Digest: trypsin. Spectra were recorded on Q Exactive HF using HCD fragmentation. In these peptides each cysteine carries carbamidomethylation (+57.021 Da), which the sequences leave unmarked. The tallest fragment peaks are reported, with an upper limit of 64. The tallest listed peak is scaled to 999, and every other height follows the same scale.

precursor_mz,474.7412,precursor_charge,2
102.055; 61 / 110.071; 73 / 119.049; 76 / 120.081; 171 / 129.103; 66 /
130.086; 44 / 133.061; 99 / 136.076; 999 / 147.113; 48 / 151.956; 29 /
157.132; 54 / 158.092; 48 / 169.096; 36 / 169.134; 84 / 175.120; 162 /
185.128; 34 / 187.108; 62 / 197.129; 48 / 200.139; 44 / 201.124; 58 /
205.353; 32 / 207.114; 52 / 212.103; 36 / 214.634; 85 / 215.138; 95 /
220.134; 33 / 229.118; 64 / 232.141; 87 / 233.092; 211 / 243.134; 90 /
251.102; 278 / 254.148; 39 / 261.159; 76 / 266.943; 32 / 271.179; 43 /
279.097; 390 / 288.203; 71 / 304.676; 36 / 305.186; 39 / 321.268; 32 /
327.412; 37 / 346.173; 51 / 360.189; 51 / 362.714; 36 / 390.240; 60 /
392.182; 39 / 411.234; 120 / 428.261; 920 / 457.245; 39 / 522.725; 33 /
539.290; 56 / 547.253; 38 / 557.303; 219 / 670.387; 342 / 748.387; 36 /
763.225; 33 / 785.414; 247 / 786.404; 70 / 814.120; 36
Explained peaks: {"175.120": "y1 +R", "232.141": "y2 +G", "428.261": "y4 +PV", "214.634": "y4^2", "557.303": "y5 +E", "670.387": "y6 +L", "785.414": "y7 +D", "279.097": "b2 +YD", "392.182": "b3 +L", "158.092": "y1-NH3", "411.234": "y4-NH3", "539.290": "y5-H2O", "251.102": "a2", "169.134": "int(PV-CO)", "197.129": "int(PV)", "201.124": "int(DL-CO)", "215.138": "int(LE-CO)", "229.118": "int(DL)", "243.134": "int(LE)", "254.148": "int(PVG)", "102.055": "E immonium", "136.076": "Y immonium"}
Hits:
1) YDLEPVGR [near certain]
Error: -3.6 ppm
Order not shown by the fragments: P5-V6